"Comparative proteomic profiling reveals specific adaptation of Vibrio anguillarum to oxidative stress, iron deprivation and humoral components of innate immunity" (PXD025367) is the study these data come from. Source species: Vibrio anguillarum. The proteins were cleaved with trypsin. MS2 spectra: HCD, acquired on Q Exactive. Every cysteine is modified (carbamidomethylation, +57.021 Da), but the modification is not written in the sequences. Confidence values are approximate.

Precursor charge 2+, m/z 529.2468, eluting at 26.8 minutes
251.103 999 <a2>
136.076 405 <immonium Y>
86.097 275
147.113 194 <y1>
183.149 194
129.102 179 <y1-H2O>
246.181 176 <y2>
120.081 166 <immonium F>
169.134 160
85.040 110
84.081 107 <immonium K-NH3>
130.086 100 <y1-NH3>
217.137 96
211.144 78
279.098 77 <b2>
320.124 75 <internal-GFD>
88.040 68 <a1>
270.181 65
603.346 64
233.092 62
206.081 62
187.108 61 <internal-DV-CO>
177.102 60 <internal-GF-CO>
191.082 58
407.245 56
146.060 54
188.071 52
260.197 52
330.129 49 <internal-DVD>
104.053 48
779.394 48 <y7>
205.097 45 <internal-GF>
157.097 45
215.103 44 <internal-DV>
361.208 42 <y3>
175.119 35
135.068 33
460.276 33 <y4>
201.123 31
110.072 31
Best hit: DYGFDVDVK
Confidence: very strong
Modified residues: none
Elemental formula: C48H68N10O17
Theoretical neutral mass: 1056.4764 Da
Precursor mass error: +2.5 ppm
Matched intensity: 64%
Backbone bonds with an ion: 5 of 8
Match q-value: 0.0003
Order not fixed by the main ion series: D1-Y2, G3-D5